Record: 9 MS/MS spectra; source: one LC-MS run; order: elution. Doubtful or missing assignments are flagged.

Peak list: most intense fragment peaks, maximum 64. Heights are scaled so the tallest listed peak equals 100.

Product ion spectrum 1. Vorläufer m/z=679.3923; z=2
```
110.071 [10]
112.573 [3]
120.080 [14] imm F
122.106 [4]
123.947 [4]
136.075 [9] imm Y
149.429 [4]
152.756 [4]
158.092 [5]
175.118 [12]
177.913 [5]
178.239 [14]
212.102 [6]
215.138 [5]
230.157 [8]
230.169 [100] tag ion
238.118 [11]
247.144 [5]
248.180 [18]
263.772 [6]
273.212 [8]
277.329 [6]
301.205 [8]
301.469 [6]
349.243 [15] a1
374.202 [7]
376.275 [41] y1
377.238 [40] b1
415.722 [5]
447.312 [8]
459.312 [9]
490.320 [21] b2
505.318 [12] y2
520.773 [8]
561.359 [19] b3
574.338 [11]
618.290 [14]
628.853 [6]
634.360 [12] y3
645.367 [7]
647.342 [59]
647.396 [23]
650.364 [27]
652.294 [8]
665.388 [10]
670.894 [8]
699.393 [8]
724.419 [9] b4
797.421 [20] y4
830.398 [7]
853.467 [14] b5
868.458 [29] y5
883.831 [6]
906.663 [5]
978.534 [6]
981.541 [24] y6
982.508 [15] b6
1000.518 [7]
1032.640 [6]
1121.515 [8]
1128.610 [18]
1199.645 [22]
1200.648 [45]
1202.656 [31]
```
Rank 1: (tmt)-FLAYEEK(tmt) (confidence 99%)
Calculated monoisotopic mass: 1356.7695 Da; Mass error: +0.4 ppm; Backbone bonds with an ion: 6 of 6; Specificity: one end was not made by the enzyme

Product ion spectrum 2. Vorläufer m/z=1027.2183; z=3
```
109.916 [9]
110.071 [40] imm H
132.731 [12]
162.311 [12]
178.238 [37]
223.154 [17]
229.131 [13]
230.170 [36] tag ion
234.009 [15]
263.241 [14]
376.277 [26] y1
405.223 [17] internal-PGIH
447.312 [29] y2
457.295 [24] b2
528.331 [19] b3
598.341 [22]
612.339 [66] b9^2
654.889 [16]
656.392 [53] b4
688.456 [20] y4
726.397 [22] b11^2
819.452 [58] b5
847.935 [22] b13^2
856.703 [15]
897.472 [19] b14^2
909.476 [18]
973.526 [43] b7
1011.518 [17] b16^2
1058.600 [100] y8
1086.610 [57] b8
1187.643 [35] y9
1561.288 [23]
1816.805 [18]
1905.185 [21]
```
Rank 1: (tmt)-VQAQYPGIHIN(deam)NEVVEPSGEQIAK(tmt) (confidence 90%); or (tmt)-VQAQYPGIHINN(deam)EVVEPSGEQIAK(tmt) (confidence 5%)
Calculated monoisotopic mass: 3078.6392 Da; Mass error: -2.0 ppm; Backbone bonds with an ion: 15 of 23

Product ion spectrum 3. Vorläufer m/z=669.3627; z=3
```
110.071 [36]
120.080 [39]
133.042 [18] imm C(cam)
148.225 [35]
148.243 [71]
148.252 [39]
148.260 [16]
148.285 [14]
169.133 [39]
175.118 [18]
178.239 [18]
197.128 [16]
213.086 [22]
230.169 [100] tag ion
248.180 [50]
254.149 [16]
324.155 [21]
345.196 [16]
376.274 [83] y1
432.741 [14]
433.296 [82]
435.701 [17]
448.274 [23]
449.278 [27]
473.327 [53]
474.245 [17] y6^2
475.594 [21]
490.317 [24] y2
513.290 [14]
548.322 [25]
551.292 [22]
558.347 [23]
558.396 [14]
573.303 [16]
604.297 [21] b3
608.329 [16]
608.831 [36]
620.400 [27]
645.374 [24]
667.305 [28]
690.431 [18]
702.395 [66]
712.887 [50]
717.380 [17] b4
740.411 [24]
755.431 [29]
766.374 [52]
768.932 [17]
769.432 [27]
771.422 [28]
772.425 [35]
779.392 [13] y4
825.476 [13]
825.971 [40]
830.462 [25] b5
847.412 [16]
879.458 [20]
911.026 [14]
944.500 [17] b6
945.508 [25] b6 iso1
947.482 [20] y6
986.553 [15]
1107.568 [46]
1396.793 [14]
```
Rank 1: (tmt)-MNEILNLPAC(cam)ENK(tmt) selected as M+2 (confidence 90%)
Calculated monoisotopic mass: 2003.0586 Da; Backbone bonds with an ion: 8 of 12
Likely co-fragmented peptide: (tmt)-NYC(cam)VILDPVGPDGK(tmt), charge 3, m/z 669.03; its peaks: y2 at 433.296, y3 at 548.322, y4 at 645.374, b3 at 667.305, y5 at 702.395, b4 at 766.374, b5 at 879.458, b7 at 1107.568

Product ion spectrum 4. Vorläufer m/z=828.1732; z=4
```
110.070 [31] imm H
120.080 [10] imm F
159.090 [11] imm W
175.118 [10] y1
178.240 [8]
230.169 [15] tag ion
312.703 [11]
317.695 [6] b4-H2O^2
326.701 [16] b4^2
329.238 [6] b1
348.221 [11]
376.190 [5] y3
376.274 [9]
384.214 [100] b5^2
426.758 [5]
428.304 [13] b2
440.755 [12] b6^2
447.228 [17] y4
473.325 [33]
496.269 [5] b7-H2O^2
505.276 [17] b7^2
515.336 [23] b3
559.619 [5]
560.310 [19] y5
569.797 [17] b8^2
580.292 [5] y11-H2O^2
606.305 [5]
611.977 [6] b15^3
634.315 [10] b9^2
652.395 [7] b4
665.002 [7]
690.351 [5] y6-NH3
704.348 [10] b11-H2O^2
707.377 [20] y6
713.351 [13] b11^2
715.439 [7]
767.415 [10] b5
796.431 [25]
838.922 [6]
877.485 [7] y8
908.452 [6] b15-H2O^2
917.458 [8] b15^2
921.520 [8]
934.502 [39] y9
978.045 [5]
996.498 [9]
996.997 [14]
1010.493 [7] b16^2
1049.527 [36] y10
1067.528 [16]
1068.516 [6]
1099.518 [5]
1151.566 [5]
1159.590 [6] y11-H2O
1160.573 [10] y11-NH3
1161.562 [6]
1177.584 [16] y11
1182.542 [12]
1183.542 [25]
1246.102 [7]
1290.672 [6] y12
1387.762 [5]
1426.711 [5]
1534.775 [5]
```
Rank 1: (tmt)-VVSHDLEEETGLHTGWIQN(deam)GGLFIASNR (confidence 90%)
Calculated monoisotopic mass: 3308.6629 Da; Mass error: +0.3 ppm; Backbone bonds with an ion: 21 of 27

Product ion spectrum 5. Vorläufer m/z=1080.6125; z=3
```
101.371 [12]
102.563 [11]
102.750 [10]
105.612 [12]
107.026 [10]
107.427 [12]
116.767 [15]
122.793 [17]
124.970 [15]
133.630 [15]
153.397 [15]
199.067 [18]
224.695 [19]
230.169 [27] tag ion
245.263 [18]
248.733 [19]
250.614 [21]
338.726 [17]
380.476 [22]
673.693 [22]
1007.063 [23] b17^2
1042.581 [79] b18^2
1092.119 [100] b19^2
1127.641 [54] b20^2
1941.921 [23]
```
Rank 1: AAYQVAALPK(tmt)GSRVEIEAVAVQGPLTTASL (confidence 60%)

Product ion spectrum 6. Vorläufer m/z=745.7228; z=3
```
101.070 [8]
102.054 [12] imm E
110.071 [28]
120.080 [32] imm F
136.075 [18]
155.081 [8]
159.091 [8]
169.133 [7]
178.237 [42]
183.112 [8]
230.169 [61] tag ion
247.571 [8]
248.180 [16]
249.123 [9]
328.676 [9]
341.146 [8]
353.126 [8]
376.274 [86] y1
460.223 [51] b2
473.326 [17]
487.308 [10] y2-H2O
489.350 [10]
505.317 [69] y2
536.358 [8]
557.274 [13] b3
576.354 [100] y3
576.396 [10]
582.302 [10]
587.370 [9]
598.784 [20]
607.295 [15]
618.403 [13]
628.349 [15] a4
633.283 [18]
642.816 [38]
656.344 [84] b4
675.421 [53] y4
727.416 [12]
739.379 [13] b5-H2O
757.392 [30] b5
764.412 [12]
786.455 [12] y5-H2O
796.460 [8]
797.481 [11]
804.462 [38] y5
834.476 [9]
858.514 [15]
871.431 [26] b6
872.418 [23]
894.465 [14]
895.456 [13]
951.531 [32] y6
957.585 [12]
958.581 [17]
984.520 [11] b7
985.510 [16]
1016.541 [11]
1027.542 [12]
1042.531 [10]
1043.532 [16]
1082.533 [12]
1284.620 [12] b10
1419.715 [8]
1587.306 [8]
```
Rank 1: (tmt)-DDPVTNLN(deam)NAFEVAEK(tmt) (confidence 40%); or (tmt)-DDPVTN(deam)LNNAFEVAEK(tmt) (confidence 35%); or (tmt)-DDPVTNLNN(deam)AFEVAEK(tmt) (confidence 20%)

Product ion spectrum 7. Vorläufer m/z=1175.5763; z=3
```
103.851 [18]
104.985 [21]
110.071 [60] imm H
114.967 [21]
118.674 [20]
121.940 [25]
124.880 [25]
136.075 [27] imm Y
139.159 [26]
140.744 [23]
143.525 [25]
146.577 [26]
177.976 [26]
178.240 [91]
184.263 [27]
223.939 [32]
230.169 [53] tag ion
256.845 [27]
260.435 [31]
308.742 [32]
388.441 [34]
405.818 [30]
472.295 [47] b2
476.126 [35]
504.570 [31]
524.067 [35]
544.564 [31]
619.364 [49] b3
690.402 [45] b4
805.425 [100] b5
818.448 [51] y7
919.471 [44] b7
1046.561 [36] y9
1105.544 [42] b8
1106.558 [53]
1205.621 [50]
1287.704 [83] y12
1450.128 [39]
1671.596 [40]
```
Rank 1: (tmt)-LEFAN(deam)GGWVMNDEAATHYGAIIDQMTLGLR selected as M+1 (confidence 80%)

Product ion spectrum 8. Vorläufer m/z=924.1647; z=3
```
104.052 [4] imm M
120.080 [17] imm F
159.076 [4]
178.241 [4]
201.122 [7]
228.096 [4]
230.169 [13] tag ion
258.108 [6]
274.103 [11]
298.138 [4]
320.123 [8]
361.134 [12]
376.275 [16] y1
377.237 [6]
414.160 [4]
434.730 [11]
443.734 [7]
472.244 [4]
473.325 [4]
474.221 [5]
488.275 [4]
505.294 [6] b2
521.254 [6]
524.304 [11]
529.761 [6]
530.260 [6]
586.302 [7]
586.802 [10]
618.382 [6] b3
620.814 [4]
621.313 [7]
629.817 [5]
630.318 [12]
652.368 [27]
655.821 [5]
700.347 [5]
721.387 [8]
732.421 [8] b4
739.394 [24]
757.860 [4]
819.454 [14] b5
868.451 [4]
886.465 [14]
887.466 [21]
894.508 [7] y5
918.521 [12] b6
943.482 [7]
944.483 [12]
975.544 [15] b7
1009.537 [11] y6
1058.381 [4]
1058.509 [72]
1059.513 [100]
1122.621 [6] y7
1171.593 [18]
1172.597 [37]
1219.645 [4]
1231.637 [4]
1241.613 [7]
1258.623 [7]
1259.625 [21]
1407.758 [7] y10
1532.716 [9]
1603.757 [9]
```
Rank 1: (tmt)-QFINSVGMGTVN(deam)GLLDELFEK(tmt) (confidence 90%)
Calculated monoisotopic mass: 2769.4665 Da; Mass error: +2.1 ppm; Backbone bonds with an ion: 11 of 20

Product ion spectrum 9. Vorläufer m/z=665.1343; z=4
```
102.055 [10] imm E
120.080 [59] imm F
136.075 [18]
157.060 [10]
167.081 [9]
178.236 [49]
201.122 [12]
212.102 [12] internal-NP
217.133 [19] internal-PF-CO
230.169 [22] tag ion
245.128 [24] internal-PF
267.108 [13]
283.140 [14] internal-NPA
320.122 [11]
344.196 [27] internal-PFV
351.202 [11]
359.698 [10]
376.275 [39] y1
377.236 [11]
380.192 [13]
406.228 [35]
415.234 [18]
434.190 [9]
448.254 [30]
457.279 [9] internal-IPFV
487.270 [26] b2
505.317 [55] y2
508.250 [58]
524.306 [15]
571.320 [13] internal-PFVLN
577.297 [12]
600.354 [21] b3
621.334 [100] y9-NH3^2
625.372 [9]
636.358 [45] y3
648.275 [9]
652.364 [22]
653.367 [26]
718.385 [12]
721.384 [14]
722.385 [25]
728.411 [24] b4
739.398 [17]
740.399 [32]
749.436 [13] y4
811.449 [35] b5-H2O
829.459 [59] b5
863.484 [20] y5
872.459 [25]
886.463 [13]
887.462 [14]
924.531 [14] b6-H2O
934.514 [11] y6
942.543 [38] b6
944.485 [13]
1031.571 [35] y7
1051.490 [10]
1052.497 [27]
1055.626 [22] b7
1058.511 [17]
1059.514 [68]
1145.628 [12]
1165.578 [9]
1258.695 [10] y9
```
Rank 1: (tmt)-EQLQTLIPFVLNPANLMEK(tmt) selected as M+1 (confidence 99%)
Calculated monoisotopic mass: 2655.5075 Da; Backbone bonds with an ion: 14 of 18

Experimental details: Source organism: Felis catus. Conditions of this sample: material: kidney cortex. Proteins were cut into peptides with trypsin. The spectra were recorded on Orbitrap Fusion Lumos.